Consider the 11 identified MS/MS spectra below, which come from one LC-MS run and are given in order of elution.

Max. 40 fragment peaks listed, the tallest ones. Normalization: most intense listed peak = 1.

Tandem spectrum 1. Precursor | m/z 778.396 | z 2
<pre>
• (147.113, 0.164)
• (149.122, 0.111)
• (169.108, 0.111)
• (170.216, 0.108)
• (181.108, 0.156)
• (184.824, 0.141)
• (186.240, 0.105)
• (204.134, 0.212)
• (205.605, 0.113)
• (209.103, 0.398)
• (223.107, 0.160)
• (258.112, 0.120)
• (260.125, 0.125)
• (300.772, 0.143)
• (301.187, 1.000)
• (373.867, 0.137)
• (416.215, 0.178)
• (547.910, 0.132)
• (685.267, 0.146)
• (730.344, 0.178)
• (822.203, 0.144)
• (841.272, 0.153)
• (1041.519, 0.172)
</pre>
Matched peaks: y(1) +K 147.113, y(2) +G 204.134, y(3) +P 301.187, y(4) +D 416.215, b(2) +HA 209.103, b(9) 1041.519, a(2) 181.108
Candidate peptides:
1) HASYQNNLLVDPGK [90%]

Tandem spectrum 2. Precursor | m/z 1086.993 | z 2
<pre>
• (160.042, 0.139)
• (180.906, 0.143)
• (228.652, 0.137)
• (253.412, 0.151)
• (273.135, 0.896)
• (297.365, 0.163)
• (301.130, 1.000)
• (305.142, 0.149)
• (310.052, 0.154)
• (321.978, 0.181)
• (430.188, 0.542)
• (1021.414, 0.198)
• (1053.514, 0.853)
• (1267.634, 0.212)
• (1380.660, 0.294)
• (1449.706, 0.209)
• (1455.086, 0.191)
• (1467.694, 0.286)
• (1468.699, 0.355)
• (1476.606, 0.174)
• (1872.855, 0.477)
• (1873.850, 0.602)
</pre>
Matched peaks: y(9) 1053.514, y(12) +NNV 1380.660, y(13) +S 1467.694, y(16) +FEE 1872.855, b(2) +HY 301.130, b(8) 1021.414, y(13)-H2O 1449.706, b(3)-H2O 430.188, a(2) 273.135, y(13) isotope 1468.699, y(16) isotope 1873.850
Candidate peptides:
1) HYFEESNNVGGSTNWYLR [90%]

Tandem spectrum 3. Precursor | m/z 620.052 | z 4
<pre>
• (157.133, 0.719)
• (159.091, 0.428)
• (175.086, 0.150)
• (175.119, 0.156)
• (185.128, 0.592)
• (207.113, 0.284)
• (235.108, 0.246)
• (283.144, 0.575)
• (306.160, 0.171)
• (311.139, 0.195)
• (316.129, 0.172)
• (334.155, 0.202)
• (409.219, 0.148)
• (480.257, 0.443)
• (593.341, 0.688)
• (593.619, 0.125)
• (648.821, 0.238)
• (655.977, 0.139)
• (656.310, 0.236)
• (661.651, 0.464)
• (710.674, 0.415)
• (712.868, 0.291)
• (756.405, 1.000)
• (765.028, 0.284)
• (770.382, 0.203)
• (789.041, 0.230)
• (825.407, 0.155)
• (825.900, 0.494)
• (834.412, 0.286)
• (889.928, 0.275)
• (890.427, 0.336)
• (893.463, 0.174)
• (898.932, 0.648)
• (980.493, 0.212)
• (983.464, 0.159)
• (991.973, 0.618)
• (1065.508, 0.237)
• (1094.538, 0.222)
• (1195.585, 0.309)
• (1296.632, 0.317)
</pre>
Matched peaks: y(1) +R 175.119, y(3) +AY 409.219, y(4) +A 480.257, y(5) +L 593.341, y(6) +Y 756.405, y(7) +H 893.463, y(8) +S 980.493, y(9) +N 1094.538, y(10) +T 1195.585, y(11) +T 1296.632, y(11)++ 648.821, y(12)++ +K 712.868, y(13)++ +D 770.382, y(14)++ +Q 834.412, y(15)++ +E 898.932, y(16)++ +W 991.973, y(16)+++ 661.651, y(17)++ +F 1065.508, y(17)+++ 710.674, y(18)+++ +Y 765.028, b(2) +IA 185.128, y(14)-H2O++ 825.407, y(14)-NH3++ 825.900, y(15)-H2O++ 889.928, y(15)-NH3++ 890.427, y(16)-NH3++ 983.464, a(2) 157.133, int AY-CO 207.113, int AY 235.108, int YF-CO 283.144, int FW-CO 306.160, int YF 311.139, int WE 316.129, int FW 334.155, imm. W 159.091
Candidate peptides:
1) IAYFWEQDKTTNSHYLAAYR [99%]

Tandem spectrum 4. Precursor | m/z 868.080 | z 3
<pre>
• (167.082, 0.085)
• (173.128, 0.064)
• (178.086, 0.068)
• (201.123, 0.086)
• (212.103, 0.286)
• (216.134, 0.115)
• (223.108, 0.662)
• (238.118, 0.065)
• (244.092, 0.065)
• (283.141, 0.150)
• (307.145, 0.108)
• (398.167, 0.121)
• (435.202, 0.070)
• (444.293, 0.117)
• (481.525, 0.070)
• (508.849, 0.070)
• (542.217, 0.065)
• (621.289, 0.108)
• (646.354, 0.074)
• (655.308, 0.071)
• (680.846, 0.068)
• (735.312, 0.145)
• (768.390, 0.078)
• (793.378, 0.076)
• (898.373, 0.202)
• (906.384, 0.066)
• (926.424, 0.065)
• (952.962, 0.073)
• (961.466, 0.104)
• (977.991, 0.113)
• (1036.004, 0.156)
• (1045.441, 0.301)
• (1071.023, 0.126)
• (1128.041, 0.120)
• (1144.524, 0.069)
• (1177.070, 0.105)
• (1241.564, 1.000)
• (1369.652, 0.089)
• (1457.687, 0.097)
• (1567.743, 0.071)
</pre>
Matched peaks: y(2) +C(cam)K 307.145, y(3) +Q 435.202, y(6) +GNE 735.312, y(7) +Y 898.373, y(8) +F 1045.441, y(9) +V 1144.524, y(10) +P 1241.564, y(10)++ 621.289, y(11) +K 1369.652, y(17)++ 977.991, y(19)++ +AD 1071.023, y(20)++ +N 1128.041, y(13)-NH3 1567.743, a(2) 223.108, int SL-CO 173.128, int SL 201.123, int PN 212.103, int SK 216.134, int NE 244.092, int PNA 283.141, int PNAD 398.167
Candidate peptides:
1) SYPNADGSLLQSKPVFYGNEQC(cam)K [99%]

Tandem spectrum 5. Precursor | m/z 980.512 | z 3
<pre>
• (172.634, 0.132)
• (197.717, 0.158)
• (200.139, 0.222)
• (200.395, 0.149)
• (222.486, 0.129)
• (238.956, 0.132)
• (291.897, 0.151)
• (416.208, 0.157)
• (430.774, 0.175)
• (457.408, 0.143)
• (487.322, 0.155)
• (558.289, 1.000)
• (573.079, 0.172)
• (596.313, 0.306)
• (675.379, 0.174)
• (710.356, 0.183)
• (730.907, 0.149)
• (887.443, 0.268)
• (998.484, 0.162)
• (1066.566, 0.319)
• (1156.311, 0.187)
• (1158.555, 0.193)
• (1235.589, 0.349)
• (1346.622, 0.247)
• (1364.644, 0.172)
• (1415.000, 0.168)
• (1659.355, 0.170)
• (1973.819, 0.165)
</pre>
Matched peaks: y(5) 558.289, y(8) +SIE 887.443, y(11) +GYQ 1235.589, b(5) 596.313, b(6) +N 710.356, b(9) +KID 1066.566, b(12)++ +VAL 675.379, y(9)-NH3 998.484, y(12)-NH3 1346.622, a(2) 200.139
Candidate peptides:
1) NIRPDNKIDVALQVQGYQSIEPNAEK [90%]

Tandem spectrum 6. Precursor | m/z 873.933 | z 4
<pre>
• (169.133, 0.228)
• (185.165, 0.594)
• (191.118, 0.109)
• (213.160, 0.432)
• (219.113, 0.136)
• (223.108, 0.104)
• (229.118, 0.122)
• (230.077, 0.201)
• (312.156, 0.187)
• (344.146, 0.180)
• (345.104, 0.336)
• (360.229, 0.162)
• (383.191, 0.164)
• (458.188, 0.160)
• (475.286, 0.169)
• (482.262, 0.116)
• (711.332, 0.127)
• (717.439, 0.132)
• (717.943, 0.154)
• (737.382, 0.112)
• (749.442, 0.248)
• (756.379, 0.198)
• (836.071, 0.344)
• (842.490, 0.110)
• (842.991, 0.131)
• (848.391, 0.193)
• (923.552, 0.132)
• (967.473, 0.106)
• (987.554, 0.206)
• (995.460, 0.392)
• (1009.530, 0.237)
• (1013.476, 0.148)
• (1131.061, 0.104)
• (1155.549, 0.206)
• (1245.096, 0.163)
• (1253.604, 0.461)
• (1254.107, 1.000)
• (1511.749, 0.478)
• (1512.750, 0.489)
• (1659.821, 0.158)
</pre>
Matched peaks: y(4) 475.286, y(6) +FD 737.382, y(9) +GSK 1009.530, y(13) 1511.749, y(13)++ 756.379, y(20)++ 1155.549, y(22)++ +PV 1253.604, y(22)+++ 836.071, b(2) +LV 213.160, b(3) +F 360.229, y(22)-NH3++ 1245.096, a(2) 185.165, int PVD 312.156, int DDL 344.146, int NDD 345.104, int PVDA 383.191, int NDDL 458.188, int PVDAV 482.262, y(22)++ isotope 1254.107, y(13) isotope 1512.750
Candidate peptides:
1) LVFANDDLVPVDAVNDHFPYNQGSKFDQVTK [90%]

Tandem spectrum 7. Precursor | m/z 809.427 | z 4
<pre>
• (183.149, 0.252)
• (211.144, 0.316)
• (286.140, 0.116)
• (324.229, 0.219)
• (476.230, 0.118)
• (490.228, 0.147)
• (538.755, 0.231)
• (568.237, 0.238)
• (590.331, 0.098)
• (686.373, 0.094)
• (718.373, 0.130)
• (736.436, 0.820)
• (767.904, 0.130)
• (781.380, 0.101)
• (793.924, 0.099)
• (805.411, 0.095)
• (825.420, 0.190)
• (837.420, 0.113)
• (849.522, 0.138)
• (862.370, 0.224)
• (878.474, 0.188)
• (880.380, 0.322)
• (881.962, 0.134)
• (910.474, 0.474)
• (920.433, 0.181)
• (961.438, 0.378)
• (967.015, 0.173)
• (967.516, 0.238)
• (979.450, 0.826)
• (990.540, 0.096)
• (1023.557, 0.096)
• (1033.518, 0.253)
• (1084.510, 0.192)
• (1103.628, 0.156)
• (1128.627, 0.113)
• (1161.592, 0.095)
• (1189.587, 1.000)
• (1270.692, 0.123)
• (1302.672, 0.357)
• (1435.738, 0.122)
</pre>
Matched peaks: y(6) 736.436, y(7) +I 849.522, y(13) 1435.738, y(13)++ 718.373, y(14)++ +V 767.904, y(15)++ +D 825.420, y(16)++ +L 881.962, y(17)++ +G 910.474, y(18)++ +L 967.015, y(19)++ +I 1023.557, y(21)++ +PI 1128.627, b(5) 568.237, b(8) +PNT 880.380, b(9) +V 979.450, b(9)++ 490.228, b(10)++ +P 538.755, b(11) +I 1189.587, b(12) +I 1302.672, y(12)-CH4SO 1270.692, y(13)-CH4SO++ 686.373, y(17)-CH4SO++ 878.474, b(8)-H2O 862.370, b(9)-H2O 961.438, a(11) 1161.592, int PI-CO 183.149, int PI 211.144, int GLD 286.140, int PII 324.229, int PHELI 590.331, y(18)++ isotope 967.516
Candidate peptides:
1) DSEVHPNTVPIILGLDVTGSM(ox)GHIPHELIK [90%]

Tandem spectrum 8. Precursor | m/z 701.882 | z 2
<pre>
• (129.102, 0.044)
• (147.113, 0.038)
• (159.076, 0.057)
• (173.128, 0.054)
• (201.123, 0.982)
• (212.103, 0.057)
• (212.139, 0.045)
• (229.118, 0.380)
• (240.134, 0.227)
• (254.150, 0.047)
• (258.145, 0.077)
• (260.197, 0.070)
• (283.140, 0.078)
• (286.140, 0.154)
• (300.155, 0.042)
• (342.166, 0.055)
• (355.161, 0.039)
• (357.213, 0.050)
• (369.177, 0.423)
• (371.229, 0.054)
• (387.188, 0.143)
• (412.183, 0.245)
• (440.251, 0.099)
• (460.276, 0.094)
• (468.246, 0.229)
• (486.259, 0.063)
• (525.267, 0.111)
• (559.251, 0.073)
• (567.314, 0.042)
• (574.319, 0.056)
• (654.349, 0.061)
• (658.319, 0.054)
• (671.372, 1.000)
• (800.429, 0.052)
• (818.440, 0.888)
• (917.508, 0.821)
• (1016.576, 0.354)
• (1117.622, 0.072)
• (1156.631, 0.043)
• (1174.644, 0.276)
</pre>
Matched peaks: y(1) +K 147.113, y(2) +L 260.197, y(4) +AE 460.276, y(5) +N 574.319, y(6) +P 671.372, y(7) +F 818.440, y(8) +V 917.508, y(9) +V 1016.576, y(10) +T 1117.622, y(11) +G 1174.644, b(2) +DI 229.118, b(3) +G 286.140, b(4) +T 387.188, b(5) +V 486.259, y(1)-H2O 129.102, y(3)-H2O 371.229, y(6)-NH3 654.349, y(7)-H2O 800.429, y(11)-H2O 1156.631, b(4)-H2O 369.177, b(5)-H2O 468.246, b(6)-H2O 567.314, a(2) 201.123, a(3) 258.145, int GT 159.076, int PN 212.103, int PNA 283.140, int GTVV 357.213, int PNAE 412.183, int PNAEL 525.267
Candidate peptides:
1) DIGTVVFPNAELK [99%]

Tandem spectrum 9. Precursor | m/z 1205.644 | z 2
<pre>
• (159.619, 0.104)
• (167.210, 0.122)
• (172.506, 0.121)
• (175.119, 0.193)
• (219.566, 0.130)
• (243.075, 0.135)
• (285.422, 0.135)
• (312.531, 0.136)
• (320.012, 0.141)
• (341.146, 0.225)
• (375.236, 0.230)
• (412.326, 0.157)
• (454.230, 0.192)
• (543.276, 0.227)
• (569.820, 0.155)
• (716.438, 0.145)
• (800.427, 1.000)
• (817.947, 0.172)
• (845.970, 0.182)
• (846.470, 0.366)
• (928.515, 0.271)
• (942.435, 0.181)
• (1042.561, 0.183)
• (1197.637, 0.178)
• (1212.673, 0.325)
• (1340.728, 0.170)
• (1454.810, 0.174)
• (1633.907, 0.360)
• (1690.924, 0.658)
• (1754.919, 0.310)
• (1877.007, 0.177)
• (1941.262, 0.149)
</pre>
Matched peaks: y(1) +R 175.119, y(3) +LS 375.236, y(7) 800.427, y(8) +K 928.515, y(9) +N 1042.561, y(11) +GL 1212.673, y(12) +Q 1340.728, y(16) 1754.919, b(6) 543.276, y(15)-CH4SO 1633.907, y(16)-CH4SO 1690.924, b(4)-H2O 341.146, b(5)-H2O 454.230
Candidate peptides:
1) ETGALAIGPM(ox)LQGLNKPVNDLSR [90%]

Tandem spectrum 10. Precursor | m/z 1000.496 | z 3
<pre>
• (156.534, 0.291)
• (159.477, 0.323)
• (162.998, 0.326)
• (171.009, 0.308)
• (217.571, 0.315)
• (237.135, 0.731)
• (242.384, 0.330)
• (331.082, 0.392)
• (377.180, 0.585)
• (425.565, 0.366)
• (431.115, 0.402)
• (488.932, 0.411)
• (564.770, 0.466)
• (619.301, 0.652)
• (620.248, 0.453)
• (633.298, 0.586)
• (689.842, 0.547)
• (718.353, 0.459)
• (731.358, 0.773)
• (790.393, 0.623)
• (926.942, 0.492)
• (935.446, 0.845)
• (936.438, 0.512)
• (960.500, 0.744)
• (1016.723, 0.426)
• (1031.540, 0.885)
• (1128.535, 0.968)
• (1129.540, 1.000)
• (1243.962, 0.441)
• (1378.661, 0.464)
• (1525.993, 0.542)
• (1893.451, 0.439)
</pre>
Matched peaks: y(7) 790.393, y(9) +GI 960.500, y(10) +A 1031.540, b(2) +VH 237.135, b(7)++ 377.180, b(10) +IFD 1128.535, b(10)++ 564.770, b(11)++ +H 633.298, b(12)++ +L 689.842, b(16)++ 935.446, b(13)-H2O++ 731.358, b(10) isotope 1129.540
Candidate peptides:
1) VHGHHNAIFDHLTFENVAGIADNLTEK [90%]

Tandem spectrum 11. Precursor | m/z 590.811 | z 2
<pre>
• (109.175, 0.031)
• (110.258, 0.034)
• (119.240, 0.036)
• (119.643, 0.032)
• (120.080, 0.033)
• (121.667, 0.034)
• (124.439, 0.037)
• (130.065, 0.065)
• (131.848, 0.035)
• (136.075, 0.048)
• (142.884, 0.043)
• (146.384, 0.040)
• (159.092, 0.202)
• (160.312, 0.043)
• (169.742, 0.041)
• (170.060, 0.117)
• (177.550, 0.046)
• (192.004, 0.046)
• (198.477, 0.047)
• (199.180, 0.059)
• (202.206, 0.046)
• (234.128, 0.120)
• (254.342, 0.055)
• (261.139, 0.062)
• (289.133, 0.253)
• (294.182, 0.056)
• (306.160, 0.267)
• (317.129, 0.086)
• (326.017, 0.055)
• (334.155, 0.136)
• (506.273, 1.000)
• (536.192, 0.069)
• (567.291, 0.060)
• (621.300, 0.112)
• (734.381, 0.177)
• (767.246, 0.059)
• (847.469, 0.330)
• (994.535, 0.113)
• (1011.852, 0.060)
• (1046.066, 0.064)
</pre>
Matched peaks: y(4) 506.273, y(5) +D 621.300, y(6) +L 734.381, y(7) +L 847.469, y(8) +F 994.535, b(2) +WF 334.155, a(2) 306.160, imm. F 120.080, imm. W 159.092
Candidate peptides:
1) WFLLDPSFR [99%]

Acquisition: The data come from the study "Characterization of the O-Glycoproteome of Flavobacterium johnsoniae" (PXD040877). The analysed material came from Flavobacterium johnsoniae UW101. Sample conditions: strain: UW101; extract: SDS-PAGE gel bands, trypsin digest. Digestion: trypsin. Data were collected on Orbitrap Fusion Lumos.